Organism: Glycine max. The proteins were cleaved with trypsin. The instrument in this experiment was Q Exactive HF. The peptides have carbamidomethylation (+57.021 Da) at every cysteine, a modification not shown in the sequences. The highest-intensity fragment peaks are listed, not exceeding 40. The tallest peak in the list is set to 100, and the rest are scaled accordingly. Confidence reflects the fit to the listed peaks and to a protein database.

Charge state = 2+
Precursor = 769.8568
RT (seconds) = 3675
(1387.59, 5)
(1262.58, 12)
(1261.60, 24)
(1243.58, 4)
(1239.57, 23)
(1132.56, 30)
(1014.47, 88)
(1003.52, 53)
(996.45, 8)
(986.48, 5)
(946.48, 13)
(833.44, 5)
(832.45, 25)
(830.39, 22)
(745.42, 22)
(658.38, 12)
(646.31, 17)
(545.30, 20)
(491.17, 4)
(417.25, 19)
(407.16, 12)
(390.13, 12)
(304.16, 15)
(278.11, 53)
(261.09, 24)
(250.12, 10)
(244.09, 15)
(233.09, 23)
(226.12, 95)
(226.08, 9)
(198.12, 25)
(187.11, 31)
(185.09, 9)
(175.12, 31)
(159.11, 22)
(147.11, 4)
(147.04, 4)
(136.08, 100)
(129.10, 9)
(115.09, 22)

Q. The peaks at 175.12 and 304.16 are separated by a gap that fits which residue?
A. The match is glutamate (E): gap 129.04, residue mass 129.04.

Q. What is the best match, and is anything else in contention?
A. YNEEGNSSIQLER
P(correct): 99%

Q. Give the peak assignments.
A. 175.12 is y(1), 304.16 is y(2), 417.25 is y(3), 545.30 is y(4), 745.42 is y(6), 832.45 is y(7), 1003.52 is y(9), 1132.56 is y(10), 1261.60 is y(11), 278.11 is b(2), 407.16 is b(3), 1243.58 is y(11)-H2O, 261.09 is b(2)-NH3, 390.13 is b(3)-NH3, 250.12 is a(2), 226.08 is internal-NE-H2O, 244.09 is internal-NE, 136.08 is imm(Y)
Looks chimeric with: SVIPQPSPSPADESK, 2+, precursor 769.89. Ions: 147.11 is y(1), 187.11 is b(2), 646.31 is y(6), 830.39 is y(8), 1014.47 is y(10), 1239.57 is y(12)